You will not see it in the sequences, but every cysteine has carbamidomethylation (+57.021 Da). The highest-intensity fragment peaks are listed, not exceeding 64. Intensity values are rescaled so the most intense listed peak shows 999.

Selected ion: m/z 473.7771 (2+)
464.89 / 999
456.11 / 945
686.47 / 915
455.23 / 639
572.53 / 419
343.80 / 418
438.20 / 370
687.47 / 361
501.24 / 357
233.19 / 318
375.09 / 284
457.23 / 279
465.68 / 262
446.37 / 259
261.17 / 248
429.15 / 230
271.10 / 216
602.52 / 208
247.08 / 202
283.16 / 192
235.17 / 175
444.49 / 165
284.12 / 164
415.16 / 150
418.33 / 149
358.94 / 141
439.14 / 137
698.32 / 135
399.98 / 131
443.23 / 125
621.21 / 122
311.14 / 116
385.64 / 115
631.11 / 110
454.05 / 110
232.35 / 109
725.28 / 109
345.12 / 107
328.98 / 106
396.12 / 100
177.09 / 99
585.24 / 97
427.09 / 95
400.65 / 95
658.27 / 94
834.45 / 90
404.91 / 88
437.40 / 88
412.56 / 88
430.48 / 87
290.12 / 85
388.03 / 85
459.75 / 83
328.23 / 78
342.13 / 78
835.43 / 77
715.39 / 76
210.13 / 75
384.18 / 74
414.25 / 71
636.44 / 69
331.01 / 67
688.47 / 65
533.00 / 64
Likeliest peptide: FLNAGVLGR
How sure: 0.99
Share of listed intensity explained: 40% | Bond coverage: 6 of 8 | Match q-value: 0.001 | Measured neutral mass: 945.540 Da | Stretches of unproven order: F1-L2, G8-R9
Peaks accounted for:
* 232.35 = y2
* 345.12 = y3
* 444.49 = y4
* 501.24 = y5
* 572.53 = y6
* 686.47 = y7
* 343.80 = y7++
* 261.17 = b2
* 446.37 = b4
* 602.52 = b6
* 715.39 = b7
* 328.23 = y3-NH3
* 233.19 = a2
* 464.89 = precursor-H2O++
* 687.47 = y7 13C

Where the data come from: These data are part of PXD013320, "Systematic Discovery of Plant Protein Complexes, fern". Source species: Ceratopteris richardii. Sample conditions: run type: fraction series; material: frond extract; extract: native extract, size exclusion chromatography. Enzyme used for proteolysis: trypsin. Data acquired on Orbitrap Fusion. Fragment tolerance: 0.5 m/z.